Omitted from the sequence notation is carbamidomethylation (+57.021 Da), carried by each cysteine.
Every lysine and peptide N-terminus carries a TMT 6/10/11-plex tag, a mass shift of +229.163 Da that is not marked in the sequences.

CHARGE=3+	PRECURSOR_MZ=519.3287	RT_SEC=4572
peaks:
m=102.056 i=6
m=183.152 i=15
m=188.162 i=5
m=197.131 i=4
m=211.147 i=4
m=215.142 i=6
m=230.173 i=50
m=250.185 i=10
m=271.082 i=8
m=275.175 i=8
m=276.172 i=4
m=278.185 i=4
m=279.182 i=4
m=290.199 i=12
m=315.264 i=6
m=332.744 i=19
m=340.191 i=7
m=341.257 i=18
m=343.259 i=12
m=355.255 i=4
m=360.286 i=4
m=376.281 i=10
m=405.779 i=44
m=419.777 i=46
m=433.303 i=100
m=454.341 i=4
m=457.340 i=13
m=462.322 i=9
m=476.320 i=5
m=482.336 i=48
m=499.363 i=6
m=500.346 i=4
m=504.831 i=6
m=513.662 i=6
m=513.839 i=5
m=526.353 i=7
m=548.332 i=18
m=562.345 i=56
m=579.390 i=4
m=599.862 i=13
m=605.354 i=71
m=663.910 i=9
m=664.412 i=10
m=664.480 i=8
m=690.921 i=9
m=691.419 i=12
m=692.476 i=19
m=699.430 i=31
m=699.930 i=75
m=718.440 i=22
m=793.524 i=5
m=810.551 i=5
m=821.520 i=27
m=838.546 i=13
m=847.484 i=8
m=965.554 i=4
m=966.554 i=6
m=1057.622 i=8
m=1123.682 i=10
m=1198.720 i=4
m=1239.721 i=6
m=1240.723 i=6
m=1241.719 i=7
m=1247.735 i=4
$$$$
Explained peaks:
376.281,y1 +K
433.303,y2 +G
548.332,y3 +D
605.354,y4 +G
718.440,y5 +I
847.484,y6 +E
1057.622,y8 +PI
343.259,b1 +I
499.363,b2 +R
250.185,b2^2+
355.255,b4^2+ +PI
838.546,b5 +E
419.777,b5^2+
476.320,b6^2+ +I
504.831,b7^2+ +G
1123.682,b8 +D
562.345,b8^2+
482.336,b2-NH3
579.390,b3-NH3
290.199,b3-NH3^2+
692.476,b4-NH3
821.520,b5-NH3
315.264,a1
810.551,a5
183.152,int. PI-CO
211.147,int. PI
340.191,int. PIE
102.056,imm. E
230.173,intact tag
Top hit: IRPIEIGDGK
Confidence in the match: very high, 99%
Formula: C64[13C]8H124N16[15N]2O19
Theoretical neutral mass: 1554.9499 Da
Explained intensity: 61%
Cleavages seen: 8 of 9
Source protein: GCN5-related N-acetyltransferase (Dhaf_1377, B8G2B5)
Location: 5-14
Measured neutral mass: 1554.964 Da
Order not fixed by the main ion series: P3-I4

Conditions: Organism: Desulfitobacterium hafniense DCB-2. Sample conditions: strain: DCB-2; material: cells; extract: OFF-Gel peptide fraction; fraction: 07. The proteins had been digested by trypsin. Fragmentation: HCD; instrument: Orbitrap Fusion Lumos.